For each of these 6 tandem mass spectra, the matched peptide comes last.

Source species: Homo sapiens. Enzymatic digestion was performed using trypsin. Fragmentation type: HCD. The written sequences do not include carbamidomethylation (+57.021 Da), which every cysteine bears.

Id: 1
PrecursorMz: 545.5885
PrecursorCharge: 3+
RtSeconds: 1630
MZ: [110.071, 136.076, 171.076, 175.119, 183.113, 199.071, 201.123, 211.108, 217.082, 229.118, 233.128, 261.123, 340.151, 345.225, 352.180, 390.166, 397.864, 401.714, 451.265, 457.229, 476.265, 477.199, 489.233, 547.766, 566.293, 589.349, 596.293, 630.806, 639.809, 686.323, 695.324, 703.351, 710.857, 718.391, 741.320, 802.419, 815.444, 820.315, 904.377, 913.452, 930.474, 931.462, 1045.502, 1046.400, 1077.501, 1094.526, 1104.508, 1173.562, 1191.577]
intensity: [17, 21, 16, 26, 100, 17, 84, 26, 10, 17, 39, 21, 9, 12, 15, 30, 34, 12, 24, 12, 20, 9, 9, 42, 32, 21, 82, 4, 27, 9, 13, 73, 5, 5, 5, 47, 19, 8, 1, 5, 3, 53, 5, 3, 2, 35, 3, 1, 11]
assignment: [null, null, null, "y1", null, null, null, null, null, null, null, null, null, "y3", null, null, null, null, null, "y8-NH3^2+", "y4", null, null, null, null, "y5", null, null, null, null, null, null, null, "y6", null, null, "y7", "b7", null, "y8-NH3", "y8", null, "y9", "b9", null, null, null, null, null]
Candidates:
#1 MDTNKDDPELMLGR [90%]
Modified residues: none; Share of listed intensity explained: 13%

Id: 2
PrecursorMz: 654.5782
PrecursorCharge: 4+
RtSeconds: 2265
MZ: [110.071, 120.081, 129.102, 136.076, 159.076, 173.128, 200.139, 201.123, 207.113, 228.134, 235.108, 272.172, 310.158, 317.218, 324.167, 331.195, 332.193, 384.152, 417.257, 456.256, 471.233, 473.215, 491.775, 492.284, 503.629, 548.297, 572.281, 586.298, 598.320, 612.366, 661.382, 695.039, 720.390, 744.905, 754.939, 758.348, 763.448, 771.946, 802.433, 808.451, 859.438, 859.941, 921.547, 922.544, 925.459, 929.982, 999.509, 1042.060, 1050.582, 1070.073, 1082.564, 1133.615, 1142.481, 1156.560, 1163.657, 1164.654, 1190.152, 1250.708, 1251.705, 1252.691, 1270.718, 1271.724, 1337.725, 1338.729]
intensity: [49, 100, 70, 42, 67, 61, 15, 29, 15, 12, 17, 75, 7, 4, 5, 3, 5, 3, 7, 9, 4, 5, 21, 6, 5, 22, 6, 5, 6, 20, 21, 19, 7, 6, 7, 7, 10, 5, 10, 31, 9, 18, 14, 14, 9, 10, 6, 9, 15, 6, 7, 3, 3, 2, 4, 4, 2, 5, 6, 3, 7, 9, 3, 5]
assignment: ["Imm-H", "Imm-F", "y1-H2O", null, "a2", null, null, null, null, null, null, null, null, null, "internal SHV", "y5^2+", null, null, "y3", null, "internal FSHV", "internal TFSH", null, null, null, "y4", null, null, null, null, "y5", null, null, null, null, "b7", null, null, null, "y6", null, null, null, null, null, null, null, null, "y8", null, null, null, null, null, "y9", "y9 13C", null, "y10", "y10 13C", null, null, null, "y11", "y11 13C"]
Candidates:
#1 GETFSHVFGTNTSSLELFLMNRK [90%]
Modified residues: none; Share of listed intensity explained: 44%

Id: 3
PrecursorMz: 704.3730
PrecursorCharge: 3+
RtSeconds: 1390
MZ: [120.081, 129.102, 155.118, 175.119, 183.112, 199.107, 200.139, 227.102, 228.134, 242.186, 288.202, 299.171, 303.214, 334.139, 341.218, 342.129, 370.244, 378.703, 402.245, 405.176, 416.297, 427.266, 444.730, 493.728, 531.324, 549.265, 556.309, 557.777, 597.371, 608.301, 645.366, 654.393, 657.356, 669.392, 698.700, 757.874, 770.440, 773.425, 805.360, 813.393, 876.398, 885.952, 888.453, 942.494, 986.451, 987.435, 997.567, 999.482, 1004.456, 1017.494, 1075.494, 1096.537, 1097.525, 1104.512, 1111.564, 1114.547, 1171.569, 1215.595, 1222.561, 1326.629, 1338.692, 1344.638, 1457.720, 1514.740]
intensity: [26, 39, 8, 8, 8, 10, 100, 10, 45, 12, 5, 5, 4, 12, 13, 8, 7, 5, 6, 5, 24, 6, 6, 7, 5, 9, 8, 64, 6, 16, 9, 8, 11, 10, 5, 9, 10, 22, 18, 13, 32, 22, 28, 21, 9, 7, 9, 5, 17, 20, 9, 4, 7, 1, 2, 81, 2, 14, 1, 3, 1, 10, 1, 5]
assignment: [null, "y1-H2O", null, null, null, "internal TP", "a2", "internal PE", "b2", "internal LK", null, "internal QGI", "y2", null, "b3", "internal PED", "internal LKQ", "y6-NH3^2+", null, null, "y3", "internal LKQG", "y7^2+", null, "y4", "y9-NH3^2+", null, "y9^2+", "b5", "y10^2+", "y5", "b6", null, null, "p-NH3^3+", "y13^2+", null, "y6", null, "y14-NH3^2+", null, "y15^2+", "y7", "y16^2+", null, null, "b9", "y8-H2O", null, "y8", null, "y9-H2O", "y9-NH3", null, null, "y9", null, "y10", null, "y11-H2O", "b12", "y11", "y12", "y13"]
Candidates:
#1 NILKQGIETPEDQNDLRK [99%]
Modified residues: none; Share of listed intensity explained: 76%

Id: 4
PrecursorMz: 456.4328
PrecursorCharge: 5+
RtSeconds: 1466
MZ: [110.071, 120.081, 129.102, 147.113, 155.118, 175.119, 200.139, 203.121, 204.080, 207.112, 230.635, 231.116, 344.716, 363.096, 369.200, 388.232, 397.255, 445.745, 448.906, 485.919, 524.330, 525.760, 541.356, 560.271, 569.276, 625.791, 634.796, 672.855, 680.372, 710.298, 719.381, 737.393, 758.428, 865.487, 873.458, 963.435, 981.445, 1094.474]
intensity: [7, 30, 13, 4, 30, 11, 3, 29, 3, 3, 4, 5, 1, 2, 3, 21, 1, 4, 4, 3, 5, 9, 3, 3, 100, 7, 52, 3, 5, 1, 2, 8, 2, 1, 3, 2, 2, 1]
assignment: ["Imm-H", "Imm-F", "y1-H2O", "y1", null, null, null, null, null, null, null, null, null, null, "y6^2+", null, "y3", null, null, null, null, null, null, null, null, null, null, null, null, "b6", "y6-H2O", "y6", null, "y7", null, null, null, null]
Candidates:
#1 NSSHHFVETFNIKPQDLHK [90%]
Modified residues: none; Share of listed intensity explained: 18%

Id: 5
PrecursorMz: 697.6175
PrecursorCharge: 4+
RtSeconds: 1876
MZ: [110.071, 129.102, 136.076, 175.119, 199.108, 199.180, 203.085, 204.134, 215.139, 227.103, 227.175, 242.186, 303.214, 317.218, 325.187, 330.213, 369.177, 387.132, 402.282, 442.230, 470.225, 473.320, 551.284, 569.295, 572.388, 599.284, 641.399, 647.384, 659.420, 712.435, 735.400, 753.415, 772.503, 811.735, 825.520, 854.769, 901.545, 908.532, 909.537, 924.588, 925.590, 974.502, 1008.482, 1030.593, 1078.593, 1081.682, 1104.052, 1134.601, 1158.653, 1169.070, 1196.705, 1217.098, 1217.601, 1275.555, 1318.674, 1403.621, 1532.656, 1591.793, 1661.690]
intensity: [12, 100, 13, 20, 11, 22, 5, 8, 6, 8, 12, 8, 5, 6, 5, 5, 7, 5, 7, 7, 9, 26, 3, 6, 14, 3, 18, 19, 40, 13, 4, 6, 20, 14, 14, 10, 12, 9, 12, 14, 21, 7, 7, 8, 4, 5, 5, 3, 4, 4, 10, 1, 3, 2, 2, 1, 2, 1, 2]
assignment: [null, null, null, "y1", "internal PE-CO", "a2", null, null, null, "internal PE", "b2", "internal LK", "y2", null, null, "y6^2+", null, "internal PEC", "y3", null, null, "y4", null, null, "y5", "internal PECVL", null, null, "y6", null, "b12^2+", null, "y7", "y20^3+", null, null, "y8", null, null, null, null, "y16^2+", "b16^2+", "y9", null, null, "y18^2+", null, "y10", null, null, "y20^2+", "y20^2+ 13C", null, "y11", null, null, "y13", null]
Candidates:
#1 LLKPECVLDKSWCQEELSVAVKR [99%]
Modified residues: only the fixed ones; Share of listed intensity explained: 44%

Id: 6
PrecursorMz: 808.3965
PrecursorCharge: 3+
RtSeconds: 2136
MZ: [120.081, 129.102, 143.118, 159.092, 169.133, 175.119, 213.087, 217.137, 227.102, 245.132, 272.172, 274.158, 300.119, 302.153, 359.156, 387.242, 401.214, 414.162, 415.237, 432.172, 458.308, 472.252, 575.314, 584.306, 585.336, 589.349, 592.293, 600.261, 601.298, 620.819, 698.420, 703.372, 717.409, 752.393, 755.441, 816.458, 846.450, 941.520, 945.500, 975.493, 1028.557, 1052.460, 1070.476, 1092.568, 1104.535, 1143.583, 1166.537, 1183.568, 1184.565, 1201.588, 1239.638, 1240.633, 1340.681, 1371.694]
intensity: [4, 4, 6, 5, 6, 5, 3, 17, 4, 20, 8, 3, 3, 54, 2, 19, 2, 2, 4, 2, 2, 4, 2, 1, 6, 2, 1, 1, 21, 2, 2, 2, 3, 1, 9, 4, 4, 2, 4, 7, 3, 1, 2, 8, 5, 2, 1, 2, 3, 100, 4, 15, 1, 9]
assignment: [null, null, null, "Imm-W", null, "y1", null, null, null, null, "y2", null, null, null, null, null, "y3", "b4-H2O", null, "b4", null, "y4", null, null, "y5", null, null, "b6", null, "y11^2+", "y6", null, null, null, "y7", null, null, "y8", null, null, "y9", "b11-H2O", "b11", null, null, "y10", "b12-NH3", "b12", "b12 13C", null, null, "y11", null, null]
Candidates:
#1 ESNTPAPSTQGLPDSWGIIAEPR [99%]
Modified residues: none; Share of listed intensity explained: 20%